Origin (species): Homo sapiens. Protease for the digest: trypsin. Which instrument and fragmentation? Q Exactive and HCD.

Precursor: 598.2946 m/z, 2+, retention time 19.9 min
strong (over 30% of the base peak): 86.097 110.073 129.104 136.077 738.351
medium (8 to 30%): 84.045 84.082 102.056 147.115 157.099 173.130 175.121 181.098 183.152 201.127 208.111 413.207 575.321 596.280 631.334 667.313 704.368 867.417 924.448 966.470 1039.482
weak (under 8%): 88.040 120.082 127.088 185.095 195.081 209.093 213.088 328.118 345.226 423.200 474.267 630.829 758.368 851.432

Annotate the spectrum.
{"175.121": "y1+ +R", "345.226": "y3+ +GI", "474.267": "y4+ +E", "575.321": "y5+ +T", "704.368": "y6+ +E", "867.417": "y7+ +Y", "924.448": "y8+ +G", "1039.482": "y9+ +D", "157.099": "b2+ +GV", "129.104": "a2+", "84.045": "imm(E-H2O)", "86.097": "imm(L/I)", "88.040": "imm(D)", "102.056": "imm(E)", "136.077": "imm(Y)"}

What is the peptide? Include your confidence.
GVDGYETEGIR [near certain]

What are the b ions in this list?
b2.

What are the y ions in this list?
y1, y3, y4, y5, y6, y7, y8 and y9.